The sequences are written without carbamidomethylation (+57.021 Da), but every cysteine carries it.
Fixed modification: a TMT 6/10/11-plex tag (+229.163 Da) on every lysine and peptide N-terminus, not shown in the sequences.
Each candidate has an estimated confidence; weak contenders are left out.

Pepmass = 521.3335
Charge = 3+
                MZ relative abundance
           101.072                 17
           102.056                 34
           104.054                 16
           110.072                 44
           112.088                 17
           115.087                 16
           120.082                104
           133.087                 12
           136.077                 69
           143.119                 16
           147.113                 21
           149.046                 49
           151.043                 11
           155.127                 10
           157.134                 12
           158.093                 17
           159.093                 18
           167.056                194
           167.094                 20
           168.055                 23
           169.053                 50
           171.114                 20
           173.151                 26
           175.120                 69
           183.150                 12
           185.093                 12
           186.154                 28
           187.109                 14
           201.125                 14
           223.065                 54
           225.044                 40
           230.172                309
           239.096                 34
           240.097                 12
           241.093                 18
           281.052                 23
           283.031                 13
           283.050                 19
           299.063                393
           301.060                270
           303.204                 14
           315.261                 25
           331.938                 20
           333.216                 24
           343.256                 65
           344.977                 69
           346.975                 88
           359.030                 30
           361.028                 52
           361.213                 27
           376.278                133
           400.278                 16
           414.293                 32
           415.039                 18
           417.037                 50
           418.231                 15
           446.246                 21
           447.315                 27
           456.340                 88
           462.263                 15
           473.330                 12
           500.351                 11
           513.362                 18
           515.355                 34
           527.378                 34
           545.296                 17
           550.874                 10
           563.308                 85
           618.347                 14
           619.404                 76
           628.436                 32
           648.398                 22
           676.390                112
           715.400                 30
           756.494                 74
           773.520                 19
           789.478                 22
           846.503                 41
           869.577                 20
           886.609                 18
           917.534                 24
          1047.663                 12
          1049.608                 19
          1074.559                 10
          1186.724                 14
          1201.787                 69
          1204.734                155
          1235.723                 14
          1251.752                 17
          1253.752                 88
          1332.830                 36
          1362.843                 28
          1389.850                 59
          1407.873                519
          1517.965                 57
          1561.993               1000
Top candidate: MTTLIGALRK
Confidence: good
Mods: only the fixed ones
Matched intensity: 37%
Bonds covered: 8 of 9
Source protein: Acetyl-CoA C-acyltransferase (H16_A0170, Q0KF99)
Position in protein: 358-367
Taxon: Cupriavidus necator
Neutral mass: 1560.979 Da
Stretches of unproven order: L8-R9
Fragment assignments:
precursor+	1561.99
whole tag	230.17
y1+	376.28
b4+	676.39
b3+	563.31
y5-NH3+	756.49
y9+	1201.79
b6+	846.50
y2-NH3+	515.36
y3-NH3+	628.44
b1+	361.21
b7+	917.53
a1+	333.22
b5+	789.48
a4+	648.40
y6-NH3+	869.58
y5+	773.52
y6+	886.61
immonium R-NH3	112.09
b3-H2O+	545.30
immonium M	104.05
b2+	462.26
b9+	1186.72
y7++	500.35
y8++	550.87

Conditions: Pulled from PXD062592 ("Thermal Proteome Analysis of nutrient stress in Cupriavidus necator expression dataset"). The specimen is from Cupriavidus necator H16. Recorded for this sample: strain: H16; material: cells. The digest was prepared with trypsin. The instrument used was Q Exactive. Charge deconvolution was applied to those fragments whose charge was readable.